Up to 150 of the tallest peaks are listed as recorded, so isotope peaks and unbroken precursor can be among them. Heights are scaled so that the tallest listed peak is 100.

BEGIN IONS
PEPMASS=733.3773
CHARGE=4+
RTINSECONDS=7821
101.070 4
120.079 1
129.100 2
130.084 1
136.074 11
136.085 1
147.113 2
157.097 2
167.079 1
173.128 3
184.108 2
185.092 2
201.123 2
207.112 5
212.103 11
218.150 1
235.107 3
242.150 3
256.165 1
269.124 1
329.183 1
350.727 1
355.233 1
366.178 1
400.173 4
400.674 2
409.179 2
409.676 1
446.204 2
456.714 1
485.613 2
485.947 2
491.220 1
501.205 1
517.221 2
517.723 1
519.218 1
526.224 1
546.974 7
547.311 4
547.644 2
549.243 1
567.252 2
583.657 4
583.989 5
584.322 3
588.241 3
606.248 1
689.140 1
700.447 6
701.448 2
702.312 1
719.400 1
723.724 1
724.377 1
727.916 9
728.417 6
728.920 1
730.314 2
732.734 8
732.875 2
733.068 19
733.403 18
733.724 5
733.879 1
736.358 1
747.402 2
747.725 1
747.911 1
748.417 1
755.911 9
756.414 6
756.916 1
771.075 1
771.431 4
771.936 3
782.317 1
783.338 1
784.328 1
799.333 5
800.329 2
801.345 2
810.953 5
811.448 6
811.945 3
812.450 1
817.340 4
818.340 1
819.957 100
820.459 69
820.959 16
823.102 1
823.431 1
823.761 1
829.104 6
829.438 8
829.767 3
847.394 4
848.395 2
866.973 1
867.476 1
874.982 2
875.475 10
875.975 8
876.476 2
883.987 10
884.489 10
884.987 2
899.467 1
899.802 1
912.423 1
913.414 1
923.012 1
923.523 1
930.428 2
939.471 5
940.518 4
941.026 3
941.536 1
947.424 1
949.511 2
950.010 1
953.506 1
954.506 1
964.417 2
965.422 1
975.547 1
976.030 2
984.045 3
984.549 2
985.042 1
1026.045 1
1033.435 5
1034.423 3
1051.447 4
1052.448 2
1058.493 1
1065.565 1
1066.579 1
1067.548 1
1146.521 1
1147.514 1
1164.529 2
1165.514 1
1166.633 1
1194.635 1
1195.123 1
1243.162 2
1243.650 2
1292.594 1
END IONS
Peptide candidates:
* YAPNPGGGSYSLQPSPC[Carbamidomethyl]LLRDQRLGVK: 0.90
Modified residues: carbamidomethylation on C17 | Formula: C128H204N38O39S | Calculated monoisotopic mass: 2929.4869 Da | Mass error: -2.3 ppm | Cleavages seen: 12 of 26 | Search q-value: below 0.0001 | From protein: Rho GTPase-activating protein 39 (ARHGAP39, Q9C0H5) | Position in protein: 418-444 | Protein's organism: Homo sapiens
Fragment assignments:
101.070  imm Q
129.100  y1-18
130.084  y1-17
136.074  imm Y
147.113  y1
157.097  internal-GV
173.128  internal-SL-28
184.108  internal-PN-28
185.092  internal-PS
201.123  internal-SL
207.112  a2
212.103  internal-PN
235.107  b2
242.150  internal-LQ
269.124  internal-NPG
329.183  internal-SLQ
350.727  y6(2+)
366.178  internal-PNPG
446.204  b4
485.613  y12(3+)
485.947  y12(3+) 13C
519.218  internal-PGGGSY
526.224  b5-17
546.974  y14(3+)
547.311  y14(3+) 13C
547.644  y14(3+) 13C2
700.447  y6
701.448  y6 13C
719.400  y12-17(2+)
727.916  y12(2+)
728.417  y12(2+) 13C
728.920  y12(2+) 13C2
771.431  y13(2+)
771.936  y13(2+) 13C
783.338  b9-18
784.328  b9-17
801.345  b9
810.953  y14-18(2+)
811.448  y14-17(2+)
811.945  y14-17(2+) 13C
812.450  y14-17(2+) 13C2
819.957  y14(2+)
820.459  y14(2+) 13C
820.959  y14(2+) 13C2
829.104  y23(3+)
829.438  y23(3+) 13C
829.767  y23(3+) 13C2
874.982  y15-18(2+)
875.475  y15-17(2+)
875.975  y15-17(2+) 13C
876.476  y15-17(2+) 13C2
883.987  y15(2+)
884.489  y15(2+) 13C
884.987  y15(2+) 13C2
899.467  y25(3+)
899.802  y25(3+) 13C
964.417  b10
965.422  b10 13C
984.045  y17(2+)
984.549  y17(2+) 13C
985.042  y17(2+) 13C2
1033.435  b11-18
1034.423  b11-17
1051.447  b11
1052.448  b11 13C
1146.521  b12-18
1147.514  b12-17
1164.529  b12
1194.635  y22(2+)
1243.162  y23(2+)
1292.594  b13

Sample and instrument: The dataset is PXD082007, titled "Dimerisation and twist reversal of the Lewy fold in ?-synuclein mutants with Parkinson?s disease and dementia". The sample is from Homo sapiens. Experimental condition: material: brain; extract: sarkosyl-insoluble fraction; clinical group: Parkinson's disease; method: label-free LC-MS/MS, Q Exactive Plus. Digestion was done with trypsin. The fragmentation method was HCD.